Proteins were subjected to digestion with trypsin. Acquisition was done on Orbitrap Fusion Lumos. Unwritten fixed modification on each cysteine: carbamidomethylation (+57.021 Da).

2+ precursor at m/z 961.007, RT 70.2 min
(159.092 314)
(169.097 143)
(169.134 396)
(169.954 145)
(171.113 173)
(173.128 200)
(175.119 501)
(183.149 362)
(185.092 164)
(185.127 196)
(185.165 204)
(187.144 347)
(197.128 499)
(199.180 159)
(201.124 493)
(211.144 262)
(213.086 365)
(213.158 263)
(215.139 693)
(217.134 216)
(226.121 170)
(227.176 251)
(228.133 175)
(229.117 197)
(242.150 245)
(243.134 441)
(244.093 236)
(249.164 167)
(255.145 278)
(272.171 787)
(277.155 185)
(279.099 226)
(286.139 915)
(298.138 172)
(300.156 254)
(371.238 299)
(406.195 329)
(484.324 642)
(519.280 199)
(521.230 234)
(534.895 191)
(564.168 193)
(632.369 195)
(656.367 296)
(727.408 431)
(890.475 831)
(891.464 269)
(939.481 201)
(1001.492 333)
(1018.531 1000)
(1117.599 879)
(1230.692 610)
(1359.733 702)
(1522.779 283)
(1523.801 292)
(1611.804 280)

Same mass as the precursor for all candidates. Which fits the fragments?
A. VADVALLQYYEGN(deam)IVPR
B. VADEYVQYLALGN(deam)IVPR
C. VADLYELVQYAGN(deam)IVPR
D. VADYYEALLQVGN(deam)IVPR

C

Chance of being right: 98%
Identified fragments: 175.119: y1+, 272.171: y2+, 371.238: y3+, 484.324: y4+, 656.367: y6+, 727.408: y7+, 890.475: y8+, 1018.531: y9+, 1117.599: y10+, 1230.692: y11+, 1359.733: y12+, 1522.779: y13+, 171.113: b2+, 286.139: b3+, 255.145: y2-NH3+, 1001.492: y9-NH3+, 169.134: internal VP-CO, 185.165: internal LV-CO, 197.128: internal VP, 201.124: internal DL-CO, 213.158: internal LV, 215.139: internal EL-CO, 228.133: internal VQ, 229.117: internal DL, 243.134: internal EL, 244.093: internal AGN(deam), 277.155: internal LY, 300.156: internal ADL, 406.195: internal LYE, 519.280: internal LYEL